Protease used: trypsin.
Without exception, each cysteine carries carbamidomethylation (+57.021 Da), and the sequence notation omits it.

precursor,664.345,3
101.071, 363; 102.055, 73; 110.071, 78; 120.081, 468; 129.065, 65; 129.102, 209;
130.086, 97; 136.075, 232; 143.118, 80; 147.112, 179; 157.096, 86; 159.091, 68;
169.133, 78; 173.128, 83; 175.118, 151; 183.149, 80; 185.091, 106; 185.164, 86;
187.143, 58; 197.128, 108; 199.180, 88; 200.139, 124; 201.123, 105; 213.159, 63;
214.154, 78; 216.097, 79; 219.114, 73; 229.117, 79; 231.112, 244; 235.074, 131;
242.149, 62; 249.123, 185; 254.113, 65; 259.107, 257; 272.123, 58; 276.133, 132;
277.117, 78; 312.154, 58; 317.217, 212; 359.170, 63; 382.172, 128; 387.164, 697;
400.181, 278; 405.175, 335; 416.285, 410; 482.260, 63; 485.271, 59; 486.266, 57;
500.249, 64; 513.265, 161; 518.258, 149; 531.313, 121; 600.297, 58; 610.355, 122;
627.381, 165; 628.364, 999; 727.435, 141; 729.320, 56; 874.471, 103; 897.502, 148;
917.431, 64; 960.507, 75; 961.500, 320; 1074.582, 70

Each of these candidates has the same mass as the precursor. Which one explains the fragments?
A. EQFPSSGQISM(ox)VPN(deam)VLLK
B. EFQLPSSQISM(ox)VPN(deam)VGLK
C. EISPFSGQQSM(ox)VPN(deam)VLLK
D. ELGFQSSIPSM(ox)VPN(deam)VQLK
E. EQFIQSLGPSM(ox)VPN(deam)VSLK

B. Matches among the b and y ions: 3 for A, 13 for B, 2 for C, 1 for D and 3 for E.

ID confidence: firm
Fragment annotation:
y6 628.364
b3-H2O 387.164
immonium F 120.081
y4 416.285
immonium Q 101.071
b3 405.175
y9 961.500
internal-PSSQ 400.181
b2-H2O 259.107
y3 317.217
y1-H2O 129.102
a2 249.123
y1 147.112
internal-PSSQI 513.265
b4 518.258
y9-CH4SO 897.502
y7 727.435
internal-FQ 276.133
internal-SM(ox) 235.074
y5 531.313
internal-VP 197.128
internal-PS 185.091
internal-IS 201.123
y8 874.471
y1-NH3 130.086
internal-VG 157.096
internal-IS-CO 173.128
internal-SQ 216.097
internal-VP-CO 169.133
internal-QL-CO 214.154
b2 277.117
a1 102.055
y10 1074.582
internal-PSS-H2O 254.113
b8 917.431
b4-H2O 500.249
internal-PN(deam)VGL 482.260
internal-QL 242.149
internal-VPN(deam) 312.154
internal-PSSQIS 600.297
internal-PSS 272.123
internal-FQLP 486.266